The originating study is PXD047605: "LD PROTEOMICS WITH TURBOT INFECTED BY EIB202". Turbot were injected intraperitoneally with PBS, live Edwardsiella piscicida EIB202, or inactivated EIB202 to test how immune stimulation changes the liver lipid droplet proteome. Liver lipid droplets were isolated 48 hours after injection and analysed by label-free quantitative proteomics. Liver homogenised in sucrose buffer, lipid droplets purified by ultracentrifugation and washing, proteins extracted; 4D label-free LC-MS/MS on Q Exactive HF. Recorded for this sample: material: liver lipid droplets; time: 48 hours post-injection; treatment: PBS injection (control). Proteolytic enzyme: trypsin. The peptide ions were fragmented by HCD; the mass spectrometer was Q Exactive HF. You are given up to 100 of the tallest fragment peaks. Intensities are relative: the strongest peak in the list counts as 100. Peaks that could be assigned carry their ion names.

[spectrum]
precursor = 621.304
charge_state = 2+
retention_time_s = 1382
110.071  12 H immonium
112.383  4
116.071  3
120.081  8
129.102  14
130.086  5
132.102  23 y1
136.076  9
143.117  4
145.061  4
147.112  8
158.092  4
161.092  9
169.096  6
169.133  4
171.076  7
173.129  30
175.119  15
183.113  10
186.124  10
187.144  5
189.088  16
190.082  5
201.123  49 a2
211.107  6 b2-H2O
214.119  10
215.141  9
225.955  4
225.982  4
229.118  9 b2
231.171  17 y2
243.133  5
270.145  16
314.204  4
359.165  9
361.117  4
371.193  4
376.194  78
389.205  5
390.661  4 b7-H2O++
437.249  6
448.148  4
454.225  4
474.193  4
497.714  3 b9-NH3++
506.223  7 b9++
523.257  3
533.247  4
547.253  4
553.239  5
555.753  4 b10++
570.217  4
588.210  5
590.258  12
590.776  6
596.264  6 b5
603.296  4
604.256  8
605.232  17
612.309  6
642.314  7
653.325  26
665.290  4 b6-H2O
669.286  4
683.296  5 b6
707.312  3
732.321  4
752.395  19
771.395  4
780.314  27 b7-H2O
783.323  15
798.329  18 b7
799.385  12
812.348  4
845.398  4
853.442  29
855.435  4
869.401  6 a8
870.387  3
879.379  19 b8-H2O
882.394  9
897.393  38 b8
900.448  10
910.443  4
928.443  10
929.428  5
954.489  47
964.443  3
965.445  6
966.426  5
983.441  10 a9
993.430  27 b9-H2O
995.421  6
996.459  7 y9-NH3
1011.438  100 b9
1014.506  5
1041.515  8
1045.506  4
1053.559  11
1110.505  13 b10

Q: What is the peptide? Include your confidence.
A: EVTEHSDVNVL
How sure: near certain